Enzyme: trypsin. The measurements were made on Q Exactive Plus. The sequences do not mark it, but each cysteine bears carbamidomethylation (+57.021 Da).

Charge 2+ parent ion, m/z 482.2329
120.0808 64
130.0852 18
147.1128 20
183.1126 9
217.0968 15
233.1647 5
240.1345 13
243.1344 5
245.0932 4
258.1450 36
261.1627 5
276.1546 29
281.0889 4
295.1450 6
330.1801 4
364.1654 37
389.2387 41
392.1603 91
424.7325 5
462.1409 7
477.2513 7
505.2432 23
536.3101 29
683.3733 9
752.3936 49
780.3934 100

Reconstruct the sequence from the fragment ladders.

Precursor: m/z 482.2329; charge: 2+; neutral mass: 962.451 Da.

In the y series, reading runs from the C-terminus and begins at water plus a proton (19.018):
y1 147.1128: +128.0950 = K
y2 276.1546: +129.0418 = E
y3 389.2387: +113.0841 = L/I
y4 536.3101: +147.0714 = F
y5 683.3733: +147.0632 = F
What remains between the final y ion and the whole peptide (MH+)? 280.09 = a gap (residues unknown)

That gives [280.09 Da]FFLEK; these steps do not settle the rest. Any L could be I.

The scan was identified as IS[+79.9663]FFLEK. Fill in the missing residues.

Gap 280.09 -> IS[+79.9663] (280.082)
The peptide's calculated mass is 962.451 Da.

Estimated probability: 99%
Peaks accounted for: 120.0808 imm F; 752.3936 y6-H3PO4; 389.2387 y3; 258.1450 y2-H2O; 536.3101 y4; 276.1546 y2; 147.1128 y1; 130.0852 y1-NH3; 683.3733 y5; 183.1126 b2-H3PO4; 477.2513 b4-H3PO4; 462.1409 S[+79.9663]FF internal; 295.1450 FF internal; 243.1344 LE internal; 281.0889 b2; 330.1801 b3-H3PO4